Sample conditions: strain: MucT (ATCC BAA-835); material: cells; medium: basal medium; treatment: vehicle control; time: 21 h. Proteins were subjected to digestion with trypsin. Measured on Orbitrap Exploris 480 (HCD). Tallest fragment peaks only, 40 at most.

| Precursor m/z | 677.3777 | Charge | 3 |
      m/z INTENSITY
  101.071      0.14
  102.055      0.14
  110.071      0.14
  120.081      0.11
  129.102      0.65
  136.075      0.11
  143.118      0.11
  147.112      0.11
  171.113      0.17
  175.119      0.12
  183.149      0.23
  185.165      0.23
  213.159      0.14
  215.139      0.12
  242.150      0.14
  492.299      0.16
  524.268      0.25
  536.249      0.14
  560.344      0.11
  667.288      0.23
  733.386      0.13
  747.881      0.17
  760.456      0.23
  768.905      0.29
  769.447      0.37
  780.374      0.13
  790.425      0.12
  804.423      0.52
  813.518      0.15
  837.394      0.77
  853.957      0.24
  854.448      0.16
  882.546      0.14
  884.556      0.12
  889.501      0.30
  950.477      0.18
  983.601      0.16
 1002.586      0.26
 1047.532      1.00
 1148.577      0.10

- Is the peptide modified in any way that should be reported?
  No modifications to list.

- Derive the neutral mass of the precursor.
  2029.111 Da, from (m/z − 1.00728) × 3.

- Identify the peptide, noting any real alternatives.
  AKTQVLQITPIGLMEMTR [almost certain, 98%]

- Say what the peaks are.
  imm(Q) at 101.071; imm(E) at 102.055; y1 at 175.119; int(VL-CO) at 185.165; int(VL) at 213.159; int(IT) at 215.139; b9^2 at 492.299; y9^2 at 524.268; y4 at 536.249; y5 at 667.288; b7 at 769.447; y6 at 780.374; y7 at 837.394; b8 at 882.546; y8 at 950.477; y9 at 1047.532; y10 at 1148.577
Looks chimeric with: LGADTTKKHAEEALAAVLESIKEGVK (4+), giving y1 at 147.112; b2 at 171.113; b3 at 242.150; y7 at 760.456; y8 at 889.501; y9 at 1002.586